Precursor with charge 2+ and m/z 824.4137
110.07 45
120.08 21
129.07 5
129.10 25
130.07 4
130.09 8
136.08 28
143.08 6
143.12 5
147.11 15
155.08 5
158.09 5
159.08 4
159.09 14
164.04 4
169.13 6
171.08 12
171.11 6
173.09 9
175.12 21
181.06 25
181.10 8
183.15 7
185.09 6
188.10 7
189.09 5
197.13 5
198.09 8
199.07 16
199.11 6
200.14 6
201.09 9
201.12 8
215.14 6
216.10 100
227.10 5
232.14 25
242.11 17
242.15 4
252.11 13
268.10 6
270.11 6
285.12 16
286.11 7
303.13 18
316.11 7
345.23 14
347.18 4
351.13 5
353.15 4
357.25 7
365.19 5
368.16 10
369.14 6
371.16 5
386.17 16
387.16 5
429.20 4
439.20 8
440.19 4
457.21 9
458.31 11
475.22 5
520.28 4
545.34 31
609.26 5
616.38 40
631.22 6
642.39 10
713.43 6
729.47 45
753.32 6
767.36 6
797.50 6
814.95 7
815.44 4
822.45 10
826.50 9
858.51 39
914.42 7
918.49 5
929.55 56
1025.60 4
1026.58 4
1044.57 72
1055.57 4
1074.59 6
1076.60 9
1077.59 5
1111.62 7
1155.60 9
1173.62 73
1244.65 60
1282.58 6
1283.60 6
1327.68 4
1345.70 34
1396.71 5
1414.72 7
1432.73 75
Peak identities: 175.12: y1 +R; 232.14: y2 +G; 345.23: y3 +L; 458.31: y4 +L; 545.34: y5 +S; 616.38: y6 +A; 729.47: y7 +L; 858.51: y8 +E; 929.55: y9 +A; 1044.57: y10 +D; 1173.62: y11 +E; 1244.65: y12 +A; 1345.70: y13 +T; 1432.73: y14 +S; 216.10: b2 +SQ; 303.13: b3 +S; 475.22: b5 +TA; 158.09: y1-17; 1155.60: y11-18; 1414.72: y14-18; 198.09: b2-18; 199.07: b2-17; 285.12: b3-18; 286.11: b3-17; 386.17: b4-18; 457.21: b5-18; 188.10: a2; 143.12: int. LG-28; 155.08: int. TA-18; 159.08: int. AS; 171.08: int. ST-18; 171.11: int. LG; 173.09: int. TA; 189.09: int. ST; 201.09: int. AE; 201.12: int. SL; 316.11: int. AED
Best match: SQSTAEDAELASLLGR 99%
Chemical formula: C67H114N20O28
Precursor mass error: +1.0 ppm
Cleavages seen: 14 of 15
Precursor neutral mass: 1646.813 Da

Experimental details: The enzyme used for digestion was trypsin. The spectra were recorded with HCD fragmentation.